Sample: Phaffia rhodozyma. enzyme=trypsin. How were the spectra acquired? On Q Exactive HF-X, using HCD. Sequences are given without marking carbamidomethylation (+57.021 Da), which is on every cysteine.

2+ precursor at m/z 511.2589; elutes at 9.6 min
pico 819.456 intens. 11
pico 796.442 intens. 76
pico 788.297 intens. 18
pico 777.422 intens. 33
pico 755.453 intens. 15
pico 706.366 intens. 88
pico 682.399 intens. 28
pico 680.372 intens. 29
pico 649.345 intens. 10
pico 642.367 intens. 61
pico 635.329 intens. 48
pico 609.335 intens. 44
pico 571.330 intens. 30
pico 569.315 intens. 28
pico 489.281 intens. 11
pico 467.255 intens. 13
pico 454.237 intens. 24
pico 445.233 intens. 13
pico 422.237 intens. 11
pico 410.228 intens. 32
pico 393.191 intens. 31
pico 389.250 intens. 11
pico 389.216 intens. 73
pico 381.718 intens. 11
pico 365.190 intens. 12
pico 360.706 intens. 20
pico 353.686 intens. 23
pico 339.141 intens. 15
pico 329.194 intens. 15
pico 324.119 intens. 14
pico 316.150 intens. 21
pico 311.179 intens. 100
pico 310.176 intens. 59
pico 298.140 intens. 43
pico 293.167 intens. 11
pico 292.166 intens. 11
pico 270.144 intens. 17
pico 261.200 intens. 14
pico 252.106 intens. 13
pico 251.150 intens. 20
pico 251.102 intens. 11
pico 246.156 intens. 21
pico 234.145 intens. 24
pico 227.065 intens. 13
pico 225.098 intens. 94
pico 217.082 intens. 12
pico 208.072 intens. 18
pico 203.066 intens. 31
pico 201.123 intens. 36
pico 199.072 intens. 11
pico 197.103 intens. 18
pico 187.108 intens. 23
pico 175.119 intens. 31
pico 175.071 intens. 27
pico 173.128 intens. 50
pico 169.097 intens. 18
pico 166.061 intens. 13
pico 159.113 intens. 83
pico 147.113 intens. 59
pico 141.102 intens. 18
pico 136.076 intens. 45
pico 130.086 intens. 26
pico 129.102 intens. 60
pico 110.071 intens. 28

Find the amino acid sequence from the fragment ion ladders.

The uncharged mass of the precursor at m/z 511.2589 (2+) is 1020.503 Da.

With water plus a proton (19.018) as the starting point, the y ladder from the C-terminus reads:
y1 175.119: +156.101 = R
y2 246.156: +71.037 = A
y3 393.191: +147.035 = M(+15.99)
y? 635.329: +242.138 = a gap that may be E + L/I, or K + N (this step gives no order)
y? 706.366: +71.037 = A
y? 819.456: +113.090 = L/I
MH+ - last y ion: 202.05 = a gap that may be D + S (this step gives no order)

b series, N-terminal residue first, counted from a proton (1.007):
b2 203.066: +202.059 = a gap that may be A + M, or D + S (this step gives no order)
b3 316.150: +113.084 = L/I

These singly charged ions give only part of the sequence: [202.059 Da]LA[242.138 Da]M(ox)AR. I and L are not distinguished.

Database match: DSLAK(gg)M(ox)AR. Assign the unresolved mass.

202.059 = DS (calculated 202.059)
242.138 = K(gg) (calculated 242.138)
Whole peptide: calculated 1020.502 Da, measured 1020.503.

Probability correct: 0.99
Fragment assignments:
* 175.071 = a2
* 175.119 = y1
* 203.066 = b2
* 246.156 = y2
* 298.140 = b3-H2O
* 316.150 = b3
* 329.194 = y3-CH4SO
* 353.686 = y5++
* 393.191 = y3
* 410.228 = y6++
* 445.233 = y7-NH3++
* 571.330 = y4-CH4SO
* 635.329 = y4
* 642.367 = y5-CH4SO
* 706.366 = y5
* 755.453 = y6-CH4SO
* 819.456 = y6